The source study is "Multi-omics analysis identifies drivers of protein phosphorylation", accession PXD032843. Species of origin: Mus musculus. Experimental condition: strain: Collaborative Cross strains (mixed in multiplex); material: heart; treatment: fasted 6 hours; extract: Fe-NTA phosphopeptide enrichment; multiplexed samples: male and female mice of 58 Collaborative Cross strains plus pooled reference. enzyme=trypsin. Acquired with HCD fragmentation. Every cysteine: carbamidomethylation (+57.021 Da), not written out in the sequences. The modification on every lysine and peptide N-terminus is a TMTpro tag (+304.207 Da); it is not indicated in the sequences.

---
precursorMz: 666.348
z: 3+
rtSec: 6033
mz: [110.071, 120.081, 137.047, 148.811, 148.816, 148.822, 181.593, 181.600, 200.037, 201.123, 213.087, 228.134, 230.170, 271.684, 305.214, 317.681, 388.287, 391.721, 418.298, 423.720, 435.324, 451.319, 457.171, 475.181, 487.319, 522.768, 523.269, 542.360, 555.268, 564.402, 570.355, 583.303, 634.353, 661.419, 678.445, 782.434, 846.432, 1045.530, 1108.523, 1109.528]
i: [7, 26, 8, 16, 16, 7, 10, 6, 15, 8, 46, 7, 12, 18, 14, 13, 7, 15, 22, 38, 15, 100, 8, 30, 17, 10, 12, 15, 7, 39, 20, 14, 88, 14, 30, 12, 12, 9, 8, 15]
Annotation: 451.319: y1 +K, 564.402: y2 +L, 678.445: y3 +N, 418.298: b1 +I, 661.419: y3-NH3, 487.319: b2-H3PO4, 634.353: b3-H3PO4, 846.432: b5-H3PO4, 1108.523: b7-H3PO4, 213.087: int PD, 228.134: int LN, 475.181: int PDFD, 120.081: Imm-F, 305.214: tag ion
Top candidate: IS[+79.9663]M[+15.9949]PDFDLNLK
Assignment confidence: 0.99
Elemental formula: C74[13C]14H144N15[15N]4O28PS | Monoisotopic mass: 1996.0238 Da | Bond coverage: 4 of 10 | Protein: AHNAK nucleoprotein (Ahnak, E9Q616) | Protein positions: 4237-4247 | Measured neutral mass: 1996.022 Da